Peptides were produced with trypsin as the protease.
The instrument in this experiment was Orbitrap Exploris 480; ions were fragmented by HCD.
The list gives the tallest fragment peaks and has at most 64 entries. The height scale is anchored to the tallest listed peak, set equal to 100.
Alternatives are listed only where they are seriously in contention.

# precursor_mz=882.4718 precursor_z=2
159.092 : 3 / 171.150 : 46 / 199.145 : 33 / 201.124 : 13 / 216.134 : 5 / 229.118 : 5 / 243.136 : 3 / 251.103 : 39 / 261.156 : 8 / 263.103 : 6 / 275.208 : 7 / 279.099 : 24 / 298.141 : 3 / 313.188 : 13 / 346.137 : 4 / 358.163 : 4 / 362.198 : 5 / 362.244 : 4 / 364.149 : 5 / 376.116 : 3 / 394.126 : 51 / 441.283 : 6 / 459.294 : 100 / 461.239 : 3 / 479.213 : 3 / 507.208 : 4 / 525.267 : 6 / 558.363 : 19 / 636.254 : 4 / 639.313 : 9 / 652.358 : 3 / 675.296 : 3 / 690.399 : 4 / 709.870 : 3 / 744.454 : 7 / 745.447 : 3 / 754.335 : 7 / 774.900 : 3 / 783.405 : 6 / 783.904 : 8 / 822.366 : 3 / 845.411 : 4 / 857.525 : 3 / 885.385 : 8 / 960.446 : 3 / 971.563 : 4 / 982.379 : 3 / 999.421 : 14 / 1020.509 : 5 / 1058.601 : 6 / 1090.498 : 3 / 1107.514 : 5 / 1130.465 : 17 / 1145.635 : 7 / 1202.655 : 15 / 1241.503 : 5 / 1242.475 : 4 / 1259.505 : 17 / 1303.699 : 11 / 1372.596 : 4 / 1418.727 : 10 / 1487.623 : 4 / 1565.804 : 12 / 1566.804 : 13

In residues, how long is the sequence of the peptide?
16 residues.

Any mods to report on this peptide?
No reportable modification.

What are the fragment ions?
275.208 (y2 +KK) | 362.244 (y3 +S) | 459.294 (y4 +P) | 558.363 (y5 +V) | 744.454 (y6 +W) | 857.525 (y7 +L) | 971.563 (y8 +N) | 1058.601 (y9 +S) | 1145.635 (y10 +S) | 1202.655 (y11 +G) | 1303.699 (y12 +T) | 652.358 (y12²⁺) | 1418.727 (y13 +D) | 709.870 (y13²⁺) | 1565.804 (y14 +F) | 783.405 (y14²⁺) | 199.145 (b2 +VV) | 461.239 (b4 +FD) | 1020.509 (b10) | 441.283 (y4-H2O) | 774.900 (y14-NH3²⁺) | 171.150 (a2) | 216.134 (int. SK) | 263.103 (int. FD) | 313.188 (int. PSK) | 346.137 (int. GSSN) | 364.149 (int. FDT) | 159.092 (immonium W) | 783.904 (y14²⁺ 13C) | 1566.804 (y14 13C)

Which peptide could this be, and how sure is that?
VVFDTGSSNLWVPSKK 99%
Further peaks fit a co-eluting peptide: DYDIEMNMDNYTNK (2+, m/z 883.36): 261.156 (y2) | 279.099 (b2) | 394.126 (b3) | 507.208 (b4) | 525.267 (y4) | 636.254 (b5) | 639.313 (y5) | 754.335 (y6) | 885.385 (y7) | 999.421 (y8) | 1130.465 (y9) | 1259.505 (y10) | 1372.596 (y11) | 1487.623 (y12)